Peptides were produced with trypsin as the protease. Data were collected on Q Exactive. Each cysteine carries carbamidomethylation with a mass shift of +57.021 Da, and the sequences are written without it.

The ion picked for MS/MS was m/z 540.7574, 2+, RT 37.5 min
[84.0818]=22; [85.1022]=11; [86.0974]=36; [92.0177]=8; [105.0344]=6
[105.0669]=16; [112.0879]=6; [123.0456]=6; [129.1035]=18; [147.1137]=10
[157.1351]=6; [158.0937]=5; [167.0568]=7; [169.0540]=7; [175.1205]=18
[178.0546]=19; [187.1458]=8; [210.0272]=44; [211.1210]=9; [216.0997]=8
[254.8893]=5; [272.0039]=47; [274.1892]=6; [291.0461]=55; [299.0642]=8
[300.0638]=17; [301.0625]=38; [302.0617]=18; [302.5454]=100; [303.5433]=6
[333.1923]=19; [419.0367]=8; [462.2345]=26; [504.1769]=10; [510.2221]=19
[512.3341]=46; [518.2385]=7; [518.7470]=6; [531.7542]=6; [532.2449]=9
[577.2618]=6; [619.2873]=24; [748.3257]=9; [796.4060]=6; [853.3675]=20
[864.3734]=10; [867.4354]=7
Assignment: ARFEDETGR
Reliability: very strong
Runners-up: none in contention
Elemental formula: C44H69N15O17; Calculated monoisotopic mass: 1079.4996 Da; Matched intensity: 19%; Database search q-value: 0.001; Measured neutral mass: 1079.500 Da; Stretches of unproven order: A1-R2, F3-E4, T7-G8
Explained peaks: y1 = 175.1205 | y3 = 333.1923 | y4 = 462.2345 | y5 = 577.2618 | y7 = 853.3675 | b5 = 619.2873 | b6 = 748.3257 | y1-NH3 = 158.0937 | b2-NH3 = 211.1210 | prec-H2O 2+ = 531.7542 | prec-NH3 2+ = 532.2449 | immonium R-NH3 = 112.0879